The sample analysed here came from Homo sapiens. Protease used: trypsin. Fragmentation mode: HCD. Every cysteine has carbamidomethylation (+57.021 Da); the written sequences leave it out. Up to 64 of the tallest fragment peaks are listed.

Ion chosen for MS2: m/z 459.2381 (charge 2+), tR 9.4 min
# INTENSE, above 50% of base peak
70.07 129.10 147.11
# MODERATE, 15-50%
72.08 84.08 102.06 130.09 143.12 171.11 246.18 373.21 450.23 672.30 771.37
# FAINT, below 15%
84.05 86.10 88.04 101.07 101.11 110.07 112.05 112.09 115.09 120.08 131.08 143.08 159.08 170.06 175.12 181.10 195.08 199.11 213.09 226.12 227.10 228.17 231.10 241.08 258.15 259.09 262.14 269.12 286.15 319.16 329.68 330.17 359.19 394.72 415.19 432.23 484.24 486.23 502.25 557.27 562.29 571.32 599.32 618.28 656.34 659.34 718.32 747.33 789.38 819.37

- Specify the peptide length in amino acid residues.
  8 amino acid residues.

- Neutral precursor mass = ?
  Evaluating 2 × (m/z − 1.00728) gives 916.462 Da.

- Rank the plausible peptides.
  EREALGDK
Estimated probability: 99%

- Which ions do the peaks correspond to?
  84.05: immonium E-18, 84.08: immonium K-17, 86.10: immonium L/I, 88.04: immonium D, 101.11: immonium K, 102.06: a1, 112.09: immonium R-17, 129.10: y1-18, 130.09: y1-17, 147.11: y1, 262.14: y2, 269.12: b2-17, 286.15: b2, 319.16: y3, 394.72: y7(2+), 415.19: b3, 450.23: p-18(2+), 486.23: b4, 571.32: a5, 599.32: b5, 656.34: b6, 771.37: b7

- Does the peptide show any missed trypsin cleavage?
  missed=1; after R2.

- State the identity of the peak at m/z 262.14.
  The annotation at m/z 262.14 is y2, which stands for the last 2 residues (DK), charge 1+.

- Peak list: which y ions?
  y1, y2, y3 and y7.

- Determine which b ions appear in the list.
  b2, b3, b4, b5, b6 and b7.